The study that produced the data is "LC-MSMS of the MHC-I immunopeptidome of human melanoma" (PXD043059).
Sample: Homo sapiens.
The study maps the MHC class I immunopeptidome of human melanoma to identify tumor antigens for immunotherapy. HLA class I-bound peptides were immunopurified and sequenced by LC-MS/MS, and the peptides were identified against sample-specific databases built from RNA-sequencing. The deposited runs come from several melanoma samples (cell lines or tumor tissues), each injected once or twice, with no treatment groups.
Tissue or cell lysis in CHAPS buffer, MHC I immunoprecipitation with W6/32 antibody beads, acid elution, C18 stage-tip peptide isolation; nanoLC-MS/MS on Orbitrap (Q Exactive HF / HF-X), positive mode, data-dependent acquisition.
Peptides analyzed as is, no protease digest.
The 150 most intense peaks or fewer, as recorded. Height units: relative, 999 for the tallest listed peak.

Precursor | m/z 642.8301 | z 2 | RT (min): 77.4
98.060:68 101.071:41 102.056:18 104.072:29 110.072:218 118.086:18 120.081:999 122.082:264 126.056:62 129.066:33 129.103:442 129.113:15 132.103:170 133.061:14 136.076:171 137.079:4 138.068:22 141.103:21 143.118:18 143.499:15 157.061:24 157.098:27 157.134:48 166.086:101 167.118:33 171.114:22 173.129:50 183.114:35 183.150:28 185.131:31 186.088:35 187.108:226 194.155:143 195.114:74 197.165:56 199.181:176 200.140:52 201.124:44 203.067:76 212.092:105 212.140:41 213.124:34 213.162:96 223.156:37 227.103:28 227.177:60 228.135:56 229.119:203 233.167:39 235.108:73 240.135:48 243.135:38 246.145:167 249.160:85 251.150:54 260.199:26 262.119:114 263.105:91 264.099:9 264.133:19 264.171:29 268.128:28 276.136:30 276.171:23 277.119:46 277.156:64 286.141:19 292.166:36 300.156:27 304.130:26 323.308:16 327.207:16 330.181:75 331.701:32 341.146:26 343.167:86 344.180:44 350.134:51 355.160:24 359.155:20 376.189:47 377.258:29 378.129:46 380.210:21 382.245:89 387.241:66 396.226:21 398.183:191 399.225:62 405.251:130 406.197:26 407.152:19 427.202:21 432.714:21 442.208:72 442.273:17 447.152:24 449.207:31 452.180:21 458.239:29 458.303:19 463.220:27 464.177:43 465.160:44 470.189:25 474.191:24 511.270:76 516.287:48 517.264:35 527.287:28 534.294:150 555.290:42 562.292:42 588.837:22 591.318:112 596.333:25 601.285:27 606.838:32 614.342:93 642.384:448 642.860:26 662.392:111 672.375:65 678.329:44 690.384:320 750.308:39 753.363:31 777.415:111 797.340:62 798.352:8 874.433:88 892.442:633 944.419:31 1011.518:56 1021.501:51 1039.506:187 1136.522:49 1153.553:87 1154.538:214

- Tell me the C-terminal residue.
  It is leucine or isoleucine (L/I).

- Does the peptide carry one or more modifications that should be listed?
  No reportable modification.

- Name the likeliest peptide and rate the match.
  KYIEGVSDFNL
ID confidence: 99%
Also possible: none

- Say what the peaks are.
  102.056 imm. E; 120.081 imm. F; 129.103 internal GV-CO; 132.103 y1; 136.076 imm. Y; 137.079 imm. Y+i; 157.098 internal GV; 187.108 internal VS; 203.067 internal SD; 228.135 y2-H2O; 229.119 y2-NH3; 235.108 internal DF-CO; 243.135 internal IE; 246.145 y2; 249.160 internal YI-CO; 262.119 internal FN; 263.105 internal DF; 264.171 a2; 268.128 internal EGV-H2O; 277.156 internal YI; 286.141 internal EGV; 292.166 b2; 300.156 internal IEG; 350.134 internal SDF; 359.155 internal GVSD; 376.189 y3-NH3; 377.258 a3; 380.210 b7-H2O^2; 387.241 b3-H2O; 399.225 internal IEGV; 405.251 b3; 406.197 internal YIE; 449.207 internal VSDF; 463.220 internal YIEG; 464.177 internal SDFN; 516.287 b4-H2O; 517.264 b4-NH3; 534.294 b4; 591.318 b5; 662.392 a6; 672.375 b6-H2O; 690.384 b6; 777.415 b7; 874.433 b8-H2O; 892.442 b8; 1011.518 a9; 1021.501 b9-H2O; 1039.506 b9; 1136.522 b10-NH3; 1153.553 b10

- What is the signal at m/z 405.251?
  What appears at m/z 405.251 is b3, namely the first 3 residues (KYI), charge 1+.

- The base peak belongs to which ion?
  At m/z 120.081 the ion is imm. F, which denotes the immonium ion of phenylalanine.

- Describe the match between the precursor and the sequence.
  The m/z calculates to 642.8272, so the error is +4.6 ppm.

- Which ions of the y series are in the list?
  y1 and y2.